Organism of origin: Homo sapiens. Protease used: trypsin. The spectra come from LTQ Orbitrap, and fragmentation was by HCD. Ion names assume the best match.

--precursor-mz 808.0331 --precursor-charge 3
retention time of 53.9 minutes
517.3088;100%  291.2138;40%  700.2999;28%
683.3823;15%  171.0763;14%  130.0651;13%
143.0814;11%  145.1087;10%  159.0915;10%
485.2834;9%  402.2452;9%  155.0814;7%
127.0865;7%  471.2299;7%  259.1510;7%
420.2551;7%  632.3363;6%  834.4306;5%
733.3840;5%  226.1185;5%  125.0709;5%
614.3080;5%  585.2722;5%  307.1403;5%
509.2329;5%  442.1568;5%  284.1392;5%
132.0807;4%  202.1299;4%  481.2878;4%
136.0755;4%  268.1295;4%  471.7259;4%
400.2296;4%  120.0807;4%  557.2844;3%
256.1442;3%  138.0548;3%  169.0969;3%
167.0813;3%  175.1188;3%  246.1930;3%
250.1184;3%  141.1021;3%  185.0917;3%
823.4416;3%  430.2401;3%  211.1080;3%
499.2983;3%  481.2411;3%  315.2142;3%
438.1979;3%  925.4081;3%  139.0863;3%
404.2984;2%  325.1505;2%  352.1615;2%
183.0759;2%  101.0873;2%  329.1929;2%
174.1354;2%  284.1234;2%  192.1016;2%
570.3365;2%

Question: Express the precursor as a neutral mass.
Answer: Subtract 1.00728 from the m/z and multiply the result by 3: 2421.077 Da.

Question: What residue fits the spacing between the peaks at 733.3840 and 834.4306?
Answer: Between the peaks lies a gap of 101.0466, matching threonine (T), for which the residue mass is 101.0477.

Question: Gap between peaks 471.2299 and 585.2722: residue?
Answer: A residue mass of 114.0429, that of asparagine (N), matches the observed gap of 114.0423.

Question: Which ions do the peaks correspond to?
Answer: [(291.21, "y1 +K(itraq4)"), (420.26, "y2 +E"), (517.31, "y3 +P"), (632.34, "y4 +D"), (733.38, "y5 +T"), (834.43, "y6 +T"), (259.15, "b1 +(itraq4)-N"), (471.23, "b3 +PD"), (585.27, "b4 +N"), (700.30, "b5 +D"), (925.41, "b7 +PQ"), (402.25, "y2-H2O"), (499.30, "y3-H2O"), (127.09, "int(GP-CO)"), (155.08, "int(GP)"), (226.12, "int(PQ)"), (256.14, "int(PW-CO)"), (284.14, "int(PW)"), (442.16, "int(PDND)"), (136.08, "Y immonium"), (159.09, "W immonium"), (145.11, "intact tag")]

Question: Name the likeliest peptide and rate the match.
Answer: (itraq4)-NPDNDPQGPWC(cam)YTTDPEK(itraq4)
Conf.: almost certain

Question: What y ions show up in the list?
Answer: y1, y2, y3, y4, y5 and y6.

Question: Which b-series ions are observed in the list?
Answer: b1, b3, b4, b5 and b7.